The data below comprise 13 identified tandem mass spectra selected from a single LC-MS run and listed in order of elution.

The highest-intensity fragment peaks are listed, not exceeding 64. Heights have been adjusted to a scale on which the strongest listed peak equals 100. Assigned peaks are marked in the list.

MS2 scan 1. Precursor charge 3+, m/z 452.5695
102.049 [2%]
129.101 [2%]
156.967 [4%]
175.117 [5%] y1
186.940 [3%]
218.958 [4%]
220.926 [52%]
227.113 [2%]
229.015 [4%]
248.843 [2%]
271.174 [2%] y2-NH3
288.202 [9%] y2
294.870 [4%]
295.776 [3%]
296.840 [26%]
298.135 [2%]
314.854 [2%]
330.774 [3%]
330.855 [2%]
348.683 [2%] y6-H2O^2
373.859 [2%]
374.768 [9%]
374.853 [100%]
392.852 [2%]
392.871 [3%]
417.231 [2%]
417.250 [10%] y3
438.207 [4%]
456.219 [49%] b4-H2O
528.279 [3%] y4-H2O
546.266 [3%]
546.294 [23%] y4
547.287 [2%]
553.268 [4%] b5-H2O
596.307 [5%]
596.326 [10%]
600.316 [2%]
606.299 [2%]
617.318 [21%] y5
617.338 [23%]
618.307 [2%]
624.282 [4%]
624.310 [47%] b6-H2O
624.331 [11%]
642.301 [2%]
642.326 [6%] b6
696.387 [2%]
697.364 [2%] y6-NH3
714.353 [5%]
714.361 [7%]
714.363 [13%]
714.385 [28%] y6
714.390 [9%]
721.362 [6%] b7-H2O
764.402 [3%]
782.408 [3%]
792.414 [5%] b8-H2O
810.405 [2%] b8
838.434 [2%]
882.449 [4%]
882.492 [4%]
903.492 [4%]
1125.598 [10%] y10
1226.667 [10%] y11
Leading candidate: ETSRPAPAEELR
Probability: 0.99
Precursor neutral mass: 1354.687 Da | Order taken from the database: S3-A6

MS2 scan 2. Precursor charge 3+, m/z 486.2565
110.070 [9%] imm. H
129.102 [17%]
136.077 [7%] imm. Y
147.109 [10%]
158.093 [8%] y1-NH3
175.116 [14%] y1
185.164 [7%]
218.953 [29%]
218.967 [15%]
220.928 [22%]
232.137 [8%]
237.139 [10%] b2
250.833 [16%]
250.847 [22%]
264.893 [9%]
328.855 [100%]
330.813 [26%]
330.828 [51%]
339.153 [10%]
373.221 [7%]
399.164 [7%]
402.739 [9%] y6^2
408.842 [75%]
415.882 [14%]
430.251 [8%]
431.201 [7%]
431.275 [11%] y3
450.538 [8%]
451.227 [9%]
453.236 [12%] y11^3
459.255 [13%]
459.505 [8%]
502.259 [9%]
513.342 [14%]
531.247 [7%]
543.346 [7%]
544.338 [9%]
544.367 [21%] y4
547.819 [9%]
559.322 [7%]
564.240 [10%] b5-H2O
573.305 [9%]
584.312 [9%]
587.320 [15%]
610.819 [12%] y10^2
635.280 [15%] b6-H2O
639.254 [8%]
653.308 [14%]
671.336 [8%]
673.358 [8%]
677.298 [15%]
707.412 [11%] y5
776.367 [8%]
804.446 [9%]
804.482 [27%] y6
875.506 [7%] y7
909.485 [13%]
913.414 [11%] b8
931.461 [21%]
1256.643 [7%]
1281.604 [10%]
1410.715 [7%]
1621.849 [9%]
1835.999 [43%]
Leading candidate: VHDETAPYLQKR
Probability: 0.99
Precursor neutral mass: 1455.748 Da | Order taken from the database: D3-T5, Q10-K11

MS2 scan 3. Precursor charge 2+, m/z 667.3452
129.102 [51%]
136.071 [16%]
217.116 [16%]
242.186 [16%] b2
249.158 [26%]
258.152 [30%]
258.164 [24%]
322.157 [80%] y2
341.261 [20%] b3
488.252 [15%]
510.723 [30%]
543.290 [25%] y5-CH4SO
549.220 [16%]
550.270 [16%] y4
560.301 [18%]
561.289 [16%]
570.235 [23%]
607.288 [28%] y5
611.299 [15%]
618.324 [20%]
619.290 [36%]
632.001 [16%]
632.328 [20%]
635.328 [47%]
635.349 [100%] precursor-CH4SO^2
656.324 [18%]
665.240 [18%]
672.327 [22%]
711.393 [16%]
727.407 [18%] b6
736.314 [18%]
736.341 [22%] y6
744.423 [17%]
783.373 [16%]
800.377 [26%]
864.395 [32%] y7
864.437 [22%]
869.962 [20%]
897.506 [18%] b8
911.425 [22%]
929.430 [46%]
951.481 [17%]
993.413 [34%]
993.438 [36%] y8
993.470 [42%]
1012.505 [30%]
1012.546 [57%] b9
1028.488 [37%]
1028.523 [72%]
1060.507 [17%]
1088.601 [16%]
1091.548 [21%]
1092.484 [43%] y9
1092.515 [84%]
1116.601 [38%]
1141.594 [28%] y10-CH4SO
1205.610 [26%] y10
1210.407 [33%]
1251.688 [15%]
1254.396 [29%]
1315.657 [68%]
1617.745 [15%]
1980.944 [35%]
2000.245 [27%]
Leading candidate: KIVEQEGLDM(ox)R
Probability: 0.99
Precursor neutral mass: 1332.676 Da | Order taken from the database: M10-R11

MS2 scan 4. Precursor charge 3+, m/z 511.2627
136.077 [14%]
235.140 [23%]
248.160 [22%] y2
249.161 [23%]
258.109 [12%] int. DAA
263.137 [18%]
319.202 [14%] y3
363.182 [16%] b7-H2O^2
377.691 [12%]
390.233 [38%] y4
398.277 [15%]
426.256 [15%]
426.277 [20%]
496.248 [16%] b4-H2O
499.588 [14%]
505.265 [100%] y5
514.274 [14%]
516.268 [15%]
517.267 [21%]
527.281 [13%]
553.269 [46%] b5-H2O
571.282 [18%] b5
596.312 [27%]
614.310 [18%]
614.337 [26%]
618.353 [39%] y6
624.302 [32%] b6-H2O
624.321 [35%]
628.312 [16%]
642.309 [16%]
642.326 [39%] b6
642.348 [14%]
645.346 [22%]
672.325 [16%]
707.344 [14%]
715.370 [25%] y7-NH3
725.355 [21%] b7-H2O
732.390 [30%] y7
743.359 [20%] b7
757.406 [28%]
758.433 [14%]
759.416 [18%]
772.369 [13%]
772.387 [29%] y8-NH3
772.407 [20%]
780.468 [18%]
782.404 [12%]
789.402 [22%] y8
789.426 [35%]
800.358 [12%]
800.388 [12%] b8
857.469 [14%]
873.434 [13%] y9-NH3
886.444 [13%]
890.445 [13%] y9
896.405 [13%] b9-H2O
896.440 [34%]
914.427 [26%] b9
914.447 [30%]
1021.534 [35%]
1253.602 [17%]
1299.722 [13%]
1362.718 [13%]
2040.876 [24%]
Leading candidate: ELRDGATGNIDAATK
Probability: 0.99
Precursor neutral mass: 1530.766 Da | Order taken from the database: E1-G5, T14-K15

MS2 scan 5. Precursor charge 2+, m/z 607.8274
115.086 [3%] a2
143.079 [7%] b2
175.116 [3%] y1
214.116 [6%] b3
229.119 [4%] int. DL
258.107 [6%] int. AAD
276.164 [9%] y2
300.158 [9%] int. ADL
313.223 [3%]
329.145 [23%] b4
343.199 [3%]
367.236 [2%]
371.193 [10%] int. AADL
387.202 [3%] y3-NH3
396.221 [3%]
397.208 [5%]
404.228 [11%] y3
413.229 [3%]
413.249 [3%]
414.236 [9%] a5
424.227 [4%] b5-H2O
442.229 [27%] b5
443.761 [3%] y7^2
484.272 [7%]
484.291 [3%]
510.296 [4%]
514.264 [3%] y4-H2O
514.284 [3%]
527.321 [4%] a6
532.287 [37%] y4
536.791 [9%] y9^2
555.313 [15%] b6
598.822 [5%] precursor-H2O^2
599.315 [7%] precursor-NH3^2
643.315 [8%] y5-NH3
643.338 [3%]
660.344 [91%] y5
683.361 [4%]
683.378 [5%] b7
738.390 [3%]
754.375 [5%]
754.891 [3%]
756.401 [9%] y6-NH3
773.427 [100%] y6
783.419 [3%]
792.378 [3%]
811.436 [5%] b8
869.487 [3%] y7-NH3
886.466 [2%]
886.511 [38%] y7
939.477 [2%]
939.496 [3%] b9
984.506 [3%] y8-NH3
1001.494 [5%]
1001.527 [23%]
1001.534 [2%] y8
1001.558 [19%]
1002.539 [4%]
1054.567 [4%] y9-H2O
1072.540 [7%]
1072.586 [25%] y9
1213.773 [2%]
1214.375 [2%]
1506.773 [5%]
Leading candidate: AAADLLQQQTR
Probability: 0.99
Precursor neutral mass: 1213.640 Da | Order taken from the database: none

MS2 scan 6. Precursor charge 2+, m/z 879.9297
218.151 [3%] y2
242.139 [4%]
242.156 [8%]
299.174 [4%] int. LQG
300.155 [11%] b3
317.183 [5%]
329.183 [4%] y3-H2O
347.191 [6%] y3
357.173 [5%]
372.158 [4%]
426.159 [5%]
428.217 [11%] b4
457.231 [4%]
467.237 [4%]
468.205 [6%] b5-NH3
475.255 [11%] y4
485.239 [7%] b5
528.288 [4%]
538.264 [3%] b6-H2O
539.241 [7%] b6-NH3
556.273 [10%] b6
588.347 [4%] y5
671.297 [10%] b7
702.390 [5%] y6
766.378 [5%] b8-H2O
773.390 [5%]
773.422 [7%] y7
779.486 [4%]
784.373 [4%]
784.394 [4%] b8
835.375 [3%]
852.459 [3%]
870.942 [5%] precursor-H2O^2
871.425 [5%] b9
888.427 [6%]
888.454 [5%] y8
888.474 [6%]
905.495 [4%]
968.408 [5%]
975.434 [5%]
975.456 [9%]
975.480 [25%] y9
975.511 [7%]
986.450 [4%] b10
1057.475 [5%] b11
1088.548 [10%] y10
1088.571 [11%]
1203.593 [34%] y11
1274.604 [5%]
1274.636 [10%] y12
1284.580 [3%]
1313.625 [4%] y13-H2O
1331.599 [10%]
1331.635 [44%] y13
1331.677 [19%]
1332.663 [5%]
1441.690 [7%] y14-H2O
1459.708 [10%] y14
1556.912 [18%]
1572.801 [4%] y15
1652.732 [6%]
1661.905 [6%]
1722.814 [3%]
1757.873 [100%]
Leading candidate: ADLQGADLSDANLQEAK
Probability: 0.99
Precursor neutral mass: 1757.845 Da | Order taken from the database: A1-D2, A16-K17

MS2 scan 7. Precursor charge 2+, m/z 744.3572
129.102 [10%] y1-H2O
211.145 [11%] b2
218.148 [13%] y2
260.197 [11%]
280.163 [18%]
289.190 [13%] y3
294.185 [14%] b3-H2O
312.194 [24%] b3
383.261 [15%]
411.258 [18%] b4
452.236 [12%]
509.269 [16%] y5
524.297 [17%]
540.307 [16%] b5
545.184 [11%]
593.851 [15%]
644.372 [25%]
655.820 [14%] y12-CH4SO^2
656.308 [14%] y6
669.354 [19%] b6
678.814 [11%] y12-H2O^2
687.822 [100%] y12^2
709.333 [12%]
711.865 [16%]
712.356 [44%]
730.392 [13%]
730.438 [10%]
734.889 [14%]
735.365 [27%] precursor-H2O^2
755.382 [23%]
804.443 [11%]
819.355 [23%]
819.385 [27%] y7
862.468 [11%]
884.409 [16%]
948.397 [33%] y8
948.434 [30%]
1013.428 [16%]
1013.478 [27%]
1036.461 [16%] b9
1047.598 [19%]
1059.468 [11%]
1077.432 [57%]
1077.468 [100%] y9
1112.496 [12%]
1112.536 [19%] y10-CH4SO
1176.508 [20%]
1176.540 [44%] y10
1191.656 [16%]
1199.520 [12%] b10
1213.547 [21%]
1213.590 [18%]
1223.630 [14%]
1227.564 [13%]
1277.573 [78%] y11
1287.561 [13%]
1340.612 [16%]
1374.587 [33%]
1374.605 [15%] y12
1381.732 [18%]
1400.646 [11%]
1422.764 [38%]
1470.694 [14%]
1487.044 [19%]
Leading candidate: LPTVEEYM(ox)GYAAK
Probability: 0.99
Precursor neutral mass: 1486.700 Da | Order taken from the database: A12-K13

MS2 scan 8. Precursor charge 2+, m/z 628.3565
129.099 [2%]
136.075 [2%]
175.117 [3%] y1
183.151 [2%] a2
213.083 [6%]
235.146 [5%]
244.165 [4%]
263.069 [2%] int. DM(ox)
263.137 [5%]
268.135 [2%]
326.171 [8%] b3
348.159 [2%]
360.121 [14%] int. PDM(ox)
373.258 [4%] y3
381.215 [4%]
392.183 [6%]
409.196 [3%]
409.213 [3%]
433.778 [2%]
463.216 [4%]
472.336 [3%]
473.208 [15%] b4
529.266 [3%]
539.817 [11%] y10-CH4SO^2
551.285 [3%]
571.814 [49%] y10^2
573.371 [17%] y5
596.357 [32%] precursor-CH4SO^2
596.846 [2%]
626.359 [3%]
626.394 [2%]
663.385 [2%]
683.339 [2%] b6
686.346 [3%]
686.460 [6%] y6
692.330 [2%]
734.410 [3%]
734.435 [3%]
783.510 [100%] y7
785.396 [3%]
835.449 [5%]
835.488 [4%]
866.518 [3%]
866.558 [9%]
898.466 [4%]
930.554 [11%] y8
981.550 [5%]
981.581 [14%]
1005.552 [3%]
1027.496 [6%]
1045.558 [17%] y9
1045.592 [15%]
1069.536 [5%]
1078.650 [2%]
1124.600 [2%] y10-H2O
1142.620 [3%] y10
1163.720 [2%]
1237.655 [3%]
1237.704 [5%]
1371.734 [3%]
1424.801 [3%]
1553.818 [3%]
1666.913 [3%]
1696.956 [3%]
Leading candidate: LPDM(ox)PITVVVR
Probability: 0.99
Precursor neutral mass: 1254.698 Da | Order taken from the database: T7-V8

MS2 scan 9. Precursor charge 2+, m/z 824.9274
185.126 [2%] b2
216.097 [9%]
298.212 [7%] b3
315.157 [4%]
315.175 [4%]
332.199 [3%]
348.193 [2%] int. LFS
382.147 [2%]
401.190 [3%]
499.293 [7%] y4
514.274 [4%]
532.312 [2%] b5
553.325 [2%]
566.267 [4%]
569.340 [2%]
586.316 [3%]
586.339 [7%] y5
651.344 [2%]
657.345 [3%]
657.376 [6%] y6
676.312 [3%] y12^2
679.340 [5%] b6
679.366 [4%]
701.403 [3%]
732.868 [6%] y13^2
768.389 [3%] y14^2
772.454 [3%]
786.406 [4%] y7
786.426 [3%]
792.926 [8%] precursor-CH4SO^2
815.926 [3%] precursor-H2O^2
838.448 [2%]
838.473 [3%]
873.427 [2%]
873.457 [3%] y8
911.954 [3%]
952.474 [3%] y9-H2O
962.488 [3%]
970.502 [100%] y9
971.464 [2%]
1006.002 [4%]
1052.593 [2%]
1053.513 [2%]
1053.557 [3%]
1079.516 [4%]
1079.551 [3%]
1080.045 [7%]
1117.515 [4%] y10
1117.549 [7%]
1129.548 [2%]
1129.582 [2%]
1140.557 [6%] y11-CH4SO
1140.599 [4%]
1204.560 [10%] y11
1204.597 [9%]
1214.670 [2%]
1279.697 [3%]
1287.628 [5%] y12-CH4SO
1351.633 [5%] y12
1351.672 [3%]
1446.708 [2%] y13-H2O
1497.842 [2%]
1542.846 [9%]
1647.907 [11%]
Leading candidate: IALFSM(ox)PSEASPVQR
Probability: 0.99
Precursor neutral mass: 1647.840 Da | Order taken from the database: P12-R15

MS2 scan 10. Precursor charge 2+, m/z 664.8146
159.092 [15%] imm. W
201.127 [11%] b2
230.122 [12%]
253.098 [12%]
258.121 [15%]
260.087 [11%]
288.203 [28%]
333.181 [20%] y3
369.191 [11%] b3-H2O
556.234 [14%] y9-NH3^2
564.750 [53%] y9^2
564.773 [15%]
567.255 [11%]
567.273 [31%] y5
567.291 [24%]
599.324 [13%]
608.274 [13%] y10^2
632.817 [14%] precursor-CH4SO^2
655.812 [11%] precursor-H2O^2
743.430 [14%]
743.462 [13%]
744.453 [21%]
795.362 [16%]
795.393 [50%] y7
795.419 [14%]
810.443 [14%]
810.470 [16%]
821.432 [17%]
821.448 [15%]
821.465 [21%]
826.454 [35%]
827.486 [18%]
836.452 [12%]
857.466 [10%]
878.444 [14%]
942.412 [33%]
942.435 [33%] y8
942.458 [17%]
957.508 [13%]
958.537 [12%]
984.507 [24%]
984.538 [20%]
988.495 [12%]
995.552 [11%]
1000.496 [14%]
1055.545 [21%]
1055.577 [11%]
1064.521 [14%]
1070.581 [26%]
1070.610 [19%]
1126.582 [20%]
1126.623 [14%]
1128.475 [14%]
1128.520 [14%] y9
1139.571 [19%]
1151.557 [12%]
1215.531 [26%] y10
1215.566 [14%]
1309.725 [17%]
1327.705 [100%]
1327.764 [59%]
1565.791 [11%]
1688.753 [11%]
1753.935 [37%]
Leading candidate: ISWM(ox)EVYAGEK
Probability: 0.99
Precursor neutral mass: 1327.615 Da | Order taken from the database: E5-V6, Y7-A8, G9-K11

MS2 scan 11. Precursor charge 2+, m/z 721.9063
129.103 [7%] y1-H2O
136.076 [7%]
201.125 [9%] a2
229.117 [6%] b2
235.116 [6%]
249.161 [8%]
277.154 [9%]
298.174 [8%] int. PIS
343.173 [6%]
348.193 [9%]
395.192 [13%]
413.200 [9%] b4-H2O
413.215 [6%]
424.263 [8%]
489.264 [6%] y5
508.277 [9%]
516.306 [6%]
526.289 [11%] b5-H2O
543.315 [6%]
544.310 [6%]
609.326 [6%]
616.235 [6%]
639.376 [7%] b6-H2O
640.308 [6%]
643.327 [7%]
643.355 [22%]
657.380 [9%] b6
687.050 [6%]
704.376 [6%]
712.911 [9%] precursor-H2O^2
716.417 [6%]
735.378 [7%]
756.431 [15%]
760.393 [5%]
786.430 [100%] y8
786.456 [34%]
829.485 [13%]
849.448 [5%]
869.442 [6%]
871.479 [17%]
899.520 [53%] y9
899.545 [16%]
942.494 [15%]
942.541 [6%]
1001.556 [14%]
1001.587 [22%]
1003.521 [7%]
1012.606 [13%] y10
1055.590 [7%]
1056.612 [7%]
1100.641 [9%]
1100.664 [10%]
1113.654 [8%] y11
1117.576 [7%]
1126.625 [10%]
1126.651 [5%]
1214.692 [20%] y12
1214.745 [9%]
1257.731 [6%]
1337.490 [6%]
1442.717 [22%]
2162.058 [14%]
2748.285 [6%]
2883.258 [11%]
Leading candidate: EVTTLLPISSASPK
Probability: 0.90
Precursor neutral mass: 1441.798 Da | Order taken from the database: E1-V2, P7-S9, S10-K14

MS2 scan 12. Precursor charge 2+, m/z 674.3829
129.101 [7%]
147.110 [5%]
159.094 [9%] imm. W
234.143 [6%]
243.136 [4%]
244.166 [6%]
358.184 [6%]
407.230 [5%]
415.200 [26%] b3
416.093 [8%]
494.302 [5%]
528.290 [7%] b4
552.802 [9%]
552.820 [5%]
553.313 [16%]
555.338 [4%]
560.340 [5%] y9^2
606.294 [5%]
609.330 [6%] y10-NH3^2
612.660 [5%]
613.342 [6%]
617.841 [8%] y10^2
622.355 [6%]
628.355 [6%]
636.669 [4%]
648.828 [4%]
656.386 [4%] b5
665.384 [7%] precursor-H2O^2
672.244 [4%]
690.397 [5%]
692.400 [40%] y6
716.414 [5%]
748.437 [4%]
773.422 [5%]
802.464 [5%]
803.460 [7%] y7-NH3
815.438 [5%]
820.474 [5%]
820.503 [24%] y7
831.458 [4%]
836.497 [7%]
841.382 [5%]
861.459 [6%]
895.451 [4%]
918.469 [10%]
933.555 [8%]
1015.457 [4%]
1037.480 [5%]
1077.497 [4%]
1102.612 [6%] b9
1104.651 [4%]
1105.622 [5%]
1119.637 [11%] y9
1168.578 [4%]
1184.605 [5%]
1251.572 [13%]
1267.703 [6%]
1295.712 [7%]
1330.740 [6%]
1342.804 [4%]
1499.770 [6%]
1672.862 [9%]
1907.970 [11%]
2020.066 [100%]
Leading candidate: LDWIKPFTTVK
Probability: 0.98
Precursor neutral mass: 1346.751 Da | Order taken from the database: P6-T9, V10-K11

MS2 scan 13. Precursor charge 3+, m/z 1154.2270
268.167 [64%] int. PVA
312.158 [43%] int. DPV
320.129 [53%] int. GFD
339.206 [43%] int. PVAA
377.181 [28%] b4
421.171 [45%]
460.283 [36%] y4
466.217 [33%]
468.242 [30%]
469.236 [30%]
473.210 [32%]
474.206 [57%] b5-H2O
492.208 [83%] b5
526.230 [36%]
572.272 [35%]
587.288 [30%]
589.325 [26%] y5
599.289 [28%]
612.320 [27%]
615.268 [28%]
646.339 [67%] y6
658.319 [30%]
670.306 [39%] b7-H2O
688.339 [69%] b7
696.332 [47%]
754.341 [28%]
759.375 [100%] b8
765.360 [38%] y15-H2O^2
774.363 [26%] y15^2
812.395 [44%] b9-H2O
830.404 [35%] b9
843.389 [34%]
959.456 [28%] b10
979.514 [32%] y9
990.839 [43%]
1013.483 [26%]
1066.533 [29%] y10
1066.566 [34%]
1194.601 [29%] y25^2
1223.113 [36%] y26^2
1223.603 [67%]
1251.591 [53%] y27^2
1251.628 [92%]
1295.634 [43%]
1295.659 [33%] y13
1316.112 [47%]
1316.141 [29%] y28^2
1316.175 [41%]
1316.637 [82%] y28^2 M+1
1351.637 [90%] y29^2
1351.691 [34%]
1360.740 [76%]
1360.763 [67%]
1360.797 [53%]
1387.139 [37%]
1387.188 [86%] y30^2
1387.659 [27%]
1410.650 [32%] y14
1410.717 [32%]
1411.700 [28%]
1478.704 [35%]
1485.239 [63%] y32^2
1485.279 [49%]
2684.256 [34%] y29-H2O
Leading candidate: ATGFDPVAAEGGSAAVEAVAAAHDAGTSSFVGEELAK
Probability: 0.90
Precursor neutral mass: 3459.659 Da | Order taken from the database: A1-F4, P6-V7, S13-A22, A25-T27, S29-V31, E34-K37

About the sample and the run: The peptides result from digestion with trypsin. Acquired on Q Exactive HF.